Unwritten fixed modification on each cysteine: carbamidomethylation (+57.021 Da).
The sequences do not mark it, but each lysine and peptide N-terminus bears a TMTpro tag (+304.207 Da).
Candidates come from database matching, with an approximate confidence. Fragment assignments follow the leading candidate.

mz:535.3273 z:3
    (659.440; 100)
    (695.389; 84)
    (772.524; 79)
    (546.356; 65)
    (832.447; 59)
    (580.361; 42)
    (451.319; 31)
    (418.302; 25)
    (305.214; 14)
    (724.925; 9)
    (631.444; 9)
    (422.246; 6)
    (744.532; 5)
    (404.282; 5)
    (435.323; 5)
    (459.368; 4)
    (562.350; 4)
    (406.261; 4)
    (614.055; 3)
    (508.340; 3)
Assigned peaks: tag ion = 305.214; b1 = 418.302; y1 = 451.319; b2 = 546.356; y2-H2O = 562.350; y2 = 580.361; a3 = 631.444; b3 = 659.440; y3 = 695.389; a4 = 744.532; b4 = 772.524; y4 = 832.447
Putative peptide: IQLIHDEK 99%
Modified residues: only the fixed ones | Chemical formula: C60[13C]14H124N14[15N]4O20 | Theoretical neutral mass: 1602.9590 Da | Matched intensity: 93% | Bonds covered: 7 of 7 | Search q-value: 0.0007 | Observed mass: 1602.960 Da | Residues the ladder does not order: none

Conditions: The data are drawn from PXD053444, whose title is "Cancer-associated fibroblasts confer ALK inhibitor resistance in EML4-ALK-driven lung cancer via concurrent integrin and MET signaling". Sample origin: Homo sapiens. Experimental condition: run type: fraction series; extract: whole proteome (no phospho-enrichment); tmt channels: vehicle (DMSO) or ALK inhibitor (AL1), monoculture or coculture with fibroblasts, 4 replicates each; fraction: 17. Enzymatic digestion was performed using trypsin. The mass spectrometer was Q Exactive.